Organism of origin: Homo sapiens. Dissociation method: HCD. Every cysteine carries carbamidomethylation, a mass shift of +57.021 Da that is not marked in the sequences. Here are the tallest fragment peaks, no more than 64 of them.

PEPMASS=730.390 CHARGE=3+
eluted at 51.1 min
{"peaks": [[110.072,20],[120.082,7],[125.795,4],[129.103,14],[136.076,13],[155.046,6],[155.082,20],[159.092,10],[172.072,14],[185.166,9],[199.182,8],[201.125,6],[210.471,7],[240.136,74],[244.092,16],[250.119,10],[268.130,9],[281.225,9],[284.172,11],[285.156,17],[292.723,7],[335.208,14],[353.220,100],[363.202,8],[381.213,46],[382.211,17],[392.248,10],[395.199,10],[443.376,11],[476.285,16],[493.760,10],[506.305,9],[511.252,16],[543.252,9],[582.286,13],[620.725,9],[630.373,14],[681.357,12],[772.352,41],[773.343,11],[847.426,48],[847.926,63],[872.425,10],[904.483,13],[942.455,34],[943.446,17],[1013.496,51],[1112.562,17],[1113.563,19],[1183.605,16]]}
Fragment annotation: [(284.172, "y2"), (772.352, "y6"), (942.455, "y8"), (1013.496, "y9"), (1112.562, "y10"), (1183.605, "y11"), (847.426, "y16²⁺"), (129.103, "y1-H2O"), (395.199, "y3-H2O"), (285.156, "internal GIN"), (382.211, "internal PGIN"), (511.252, "internal PGINE"), (582.286, "internal PGINEA"), (110.072, "imm. H"), (847.926, "y16²⁺ M+1"), (1113.563, "y10 M+1")]
Putative IDs:
- (ac)-NILIPGINEAVAAVTEEEHK: probable
Modifications: acetylation on the N-terminus
Molecular formula: C96H157N25O33
Monoisotopic mass: 2188.1376 Da
From protein: Cytosolic non-specific dipeptidase (CNDP2, Q96KP4)
Position in protein: 256-275
Precursor neutral mass: 2188.148 Da